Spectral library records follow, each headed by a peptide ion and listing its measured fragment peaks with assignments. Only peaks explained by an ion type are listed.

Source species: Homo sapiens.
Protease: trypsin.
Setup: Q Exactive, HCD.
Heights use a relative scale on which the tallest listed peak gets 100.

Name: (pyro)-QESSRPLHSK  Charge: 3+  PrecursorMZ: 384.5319
101.108 5 imm(K)
102.055 14 imm(E)
110.071 89 imm(H)
112.087 10 imm(R-NH3)
129.102 82 y1-H2O+
130.086 36 y1-NH3+
147.113 49 y1+
186.105 7 y3++
213.087 40 a2+
216.134 17 y2-H2O+
223.071 5 b2-H2O+
225.098 12 HS internal
234.145 49 y2+
241.082 35 b2+
251.150 6 LH internal
291.173 6 y5++
304.507 6 y8+++
331.172 14 SSR internal
348.202 5 PLH internal
353.192 11 y3-H2O+
369.228 7 y6++
371.204 20 y3+
378.527 12 parent-H2O+++
403.735 9 y7-H2O++
412.740 33 y7++
447.250 36 y8-H2O++
456.256 100 y8++
484.288 6 y4+
511.772 20 y9-H2O++
520.777 10 y9++
553.234 9 b5-H2O+
563.332 8 y5-H2O+
571.246 20 b5+
581.339 21 y5+
753.388 10 a7+
763.370 6 b7-H2O+
781.381 11 b7+
Match confidence: firm, 99%

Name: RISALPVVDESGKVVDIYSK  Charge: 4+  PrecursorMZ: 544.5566
102.055 2 imm(E)
129.102 19 y1-H2O+
130.086 4 y1-NH3+
136.075 8 imm(Y)
147.112 9 y1+
169.133 27 PV-CO internal
171.149 4 VV-CO internal
186.124 4 GK internal
187.107 2 VD-CO internal
197.128 16 PV internal
199.144 2 VV internal
201.123 2 IS internal
215.102 6 VD internal
216.134 5 y2-H2O+
217.081 2 ES internal
234.145 19 y2+
245.076 4 DE internal
273.155 2 SGK internal
296.197 4 PVV internal
314.170 2 VVD internal
319.702 5 b6++
332.108 1 DES internal
344.144 2 VDE internal
357.224 4 b3+
397.207 14 y3+
400.266 20 a4+
411.223 4 PVVD internal
428.260 66 b4+
510.291 12 y4+
513.349 36 a5+
540.265 2 PVVDE internal
541.344 100 b5+
548.305 4 y10++
603.821 3 b12-H2O++
612.825 7 b12++
625.317 10 y5+
661.334 2 y12-H2O++
670.338 16 y12++
709.470 7 a7+
710.864 3 y13-H2O++
719.872 29 y13++
724.385 12 y6+
737.465 14 b7+
769.406 10 y14++
817.932 12 y15++
823.454 12 y7+
951.551 3 b9+
1008.570 7 y9+
1095.601 6 y10+
1224.647 3 b12+
1339.669 5 y12+
1438.736 2 y13+
Match confidence: firm, 99%

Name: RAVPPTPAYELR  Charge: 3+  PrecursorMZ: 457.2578
112.087 3 imm(R-NH3)
136.075 14 imm(Y)
141.102 14 PA-CO internal
158.092 4 y1-NH3+
169.097 12 PA internal
171.112 2 AV internal
175.119 18 y1+
195.113 2 PP internal
197.128 2 VP internal
207.113 2 AY-CO internal
212.637 17 b4++
228.146 4 b2+
235.107 2 AY internal
261.163 2 b5++
268.165 2 AVP internal
271.176 4 y2-NH3+
278.149 2 PPT-H2O internal
288.203 22 y2+
293.113 3 YE internal
296.160 2 PPT internal
299.219 15 a3+
310.187 2 b3-NH3+
311.687 2 b6++
327.213 100 b3+
332.160 3 PAY internal
351.208 7 b7-H2O++
364.150 2 AYE internal
374.702 14 y6++
386.728 3 b8-H2O++
417.244 6 y3+
424.266 9 b4+
451.253 9 parent-H2O+++
461.200 4 PAYE internal
563.282 3 y4-NH3+
580.308 28 y4+
594.371 12 a6+
604.355 11 b6-H2O+
622.366 16 b6+
651.344 37 y5+
731.369 3 y6-NH3+
748.397 58 y6+
831.435 2 y7-H2O+
849.446 2 y7+
928.487 4 y8-H2O+
Match confidence: firm, 99%

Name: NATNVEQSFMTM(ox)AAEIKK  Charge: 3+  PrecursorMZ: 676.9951
101.071 6 imm(Q)
102.055 10 imm(E)
104.053 13 imm(M)
120.081 46 imm(F)
129.102 29 y1-H2O+
130.086 9 y1-NH3+
147.112 19 y1+
158.092 100 a2+
169.060 8 b2-NH3+
173.091 6 AT internal
186.087 50 b2+
186.123 22 NV-CO internal
198.087 10 TN-H2O internal
201.123 6 VE-CO internal
214.118 15 NV internal
216.098 47 TN internal
229.118 8 VE internal
240.097 10 EQ-H2O internal
242.186 7 IK internal
257.196 5 y2-H2O+
258.108 6 EQ internal
269.124 14 b3-H2O+
270.107 6 b3-NH3+
275.207 24 y2+
287.135 14 b3+
297.155 8 TNV-H2O internal
315.165 22 TNV internal
343.161 7 NVE internal
357.175 5 VEQ internal
383.165 6 b4-H2O+
384.150 5 b4-NH3+
388.291 16 y3+
401.178 6 b4+
444.207 8 TNVE internal
454.248 9 y8++
483.218 5 b5-NH3+
499.321 4 y4-H2O+
500.246 10 b5+
517.332 15 y4+
519.768 9 y9++
588.371 18 y5+
636.818 7 y11++
659.407 28 y6+
691.840 10 y12-H2O++
692.341 11 y12-NH3++
700.850 10 y12++
739.341 4 b7-H2O+
742.442 11 y7-CH4SO+
756.365 14 y13-H2O++
765.370 21 y13++
806.445 19 y7+
814.902 10 y14++
826.363 6 b8-H2O+
843.490 28 y8-CH4SO+
871.922 10 y15++
889.477 4 y8-H2O+
890.449 6 y16-CH4SO++
907.490 54 y8+
922.447 15 y16++
973.427 4 b9-H2O+
974.530 24 y9-CH4SO+
1038.529 46 y9+
1121.596 16 y10-CH4SO+
1185.599 26 y10+
1208.632 24 y11-CH4SO+
1254.613 5 y11-H2O+
1272.629 41 y11+
1336.695 8 y12-CH4SO+
1383.658 7 y12-NH3+
1400.691 15 y12+
1465.736 8 y13-CH4SO+
1511.711 5 y13-H2O+
1529.733 15 y13+
Match confidence: firm, 99%